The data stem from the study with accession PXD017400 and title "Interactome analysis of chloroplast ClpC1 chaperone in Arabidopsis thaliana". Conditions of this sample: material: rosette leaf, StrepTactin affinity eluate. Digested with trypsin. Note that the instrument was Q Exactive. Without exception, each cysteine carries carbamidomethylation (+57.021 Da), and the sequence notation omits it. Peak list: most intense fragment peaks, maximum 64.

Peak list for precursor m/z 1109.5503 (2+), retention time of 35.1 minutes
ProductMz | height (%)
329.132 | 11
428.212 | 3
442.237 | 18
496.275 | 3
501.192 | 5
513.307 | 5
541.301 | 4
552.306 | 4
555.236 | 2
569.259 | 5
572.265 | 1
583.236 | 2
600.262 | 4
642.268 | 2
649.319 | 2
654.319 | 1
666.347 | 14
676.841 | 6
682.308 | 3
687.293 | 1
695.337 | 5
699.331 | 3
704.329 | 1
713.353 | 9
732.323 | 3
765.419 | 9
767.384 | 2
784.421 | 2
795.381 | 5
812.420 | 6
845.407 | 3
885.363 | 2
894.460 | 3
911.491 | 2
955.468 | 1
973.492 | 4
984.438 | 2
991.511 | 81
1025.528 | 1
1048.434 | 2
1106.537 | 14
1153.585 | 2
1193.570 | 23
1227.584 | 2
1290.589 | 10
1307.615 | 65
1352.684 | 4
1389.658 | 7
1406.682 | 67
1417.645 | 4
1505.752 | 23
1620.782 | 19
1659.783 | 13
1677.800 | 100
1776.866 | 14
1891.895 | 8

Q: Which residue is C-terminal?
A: Lysine, symbol K.

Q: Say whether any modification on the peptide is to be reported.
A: No modification to report.

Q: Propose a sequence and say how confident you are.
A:
1) LVNDVGDVVNSDPEVNEYLK [0.99]

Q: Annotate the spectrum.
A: 552.306 [y_4]; 666.347 [y_5]; 765.419 [y_6]; 894.460 [y_7]; 991.511 [y_8]; 1106.537 [y_9]; 1193.570 [y_10]; 1307.615 [y_11]; 654.319 [y_11++]; 1406.682 [y_12]; 1505.752 [y_13]; 1620.782 [y_14]; 1677.800 [y_15]; 1776.866 [y_16]; 1891.895 [y_17]; 442.237 [b_4]; 541.301 [b_5]; 713.353 [b_7]; 812.420 [b_8]; 911.491 [b_9]; 1025.528 [b_10]; 1227.584 [b_12]; 649.319 [y_5-NH3]; 973.492 [y_8-H2O]; 1290.589 [y_11-NH3]; 1389.658 [y_12-NH3]; 1659.783 [y_15-H2O]; 695.337 [b_7-H2O]; 795.381 [b_8-NH3]; 513.307 [a_5]; 784.421 [a_8]; 428.212 [int(VNDV)]; 569.259 [int(PEVNE)]; 732.323 [int(PEVNEY)]

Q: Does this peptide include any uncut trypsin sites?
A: Count: 0.